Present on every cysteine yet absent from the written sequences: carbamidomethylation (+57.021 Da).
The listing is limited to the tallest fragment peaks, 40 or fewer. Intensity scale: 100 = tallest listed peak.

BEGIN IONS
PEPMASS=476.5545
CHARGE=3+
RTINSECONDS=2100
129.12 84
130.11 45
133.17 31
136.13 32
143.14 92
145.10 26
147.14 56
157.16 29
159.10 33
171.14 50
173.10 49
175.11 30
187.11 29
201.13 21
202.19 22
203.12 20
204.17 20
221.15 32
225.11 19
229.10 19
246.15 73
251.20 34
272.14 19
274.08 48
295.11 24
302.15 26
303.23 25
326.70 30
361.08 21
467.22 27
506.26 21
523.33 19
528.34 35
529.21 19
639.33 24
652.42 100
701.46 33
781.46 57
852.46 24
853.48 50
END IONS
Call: DGECISNPGHTLK
Conf.: 0.99
PTMs: only the fixed ones | Elemental formula: C58H94N18O22S | Theoretical neutral mass: 1426.6511 Da | Precursor mass error: -6.6 ppm | Matched intensity: 32% | Protein match: ShKT domain-containing protein (AB1Y20_010548, A0AB34IRD8) | Measured neutral mass: 1426.642 Da
What each peak is: [(147.14, "y_1"), (652.42, "y_6"), (326.70, "y_6(2+)"), (853.48, "y_8"), (173.10, "b_2"), (302.15, "b_3"), (129.12, "y_1-18"), (145.10, "a_2"), (274.08, "a_3")]

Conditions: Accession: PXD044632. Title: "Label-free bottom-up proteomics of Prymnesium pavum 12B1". The sample comes from Prymnesium parvum. Recorded for this sample: strain: 12B1; material: lyophilized cell pellet; extract: tryptic peptides (urea/SDS lysate). Proteins were digested with trypsin. Spectra were recorded on Orbitrap Fusion using HCD fragmentation. Fragment masses are of low resolution, good to about 0.5 m/z.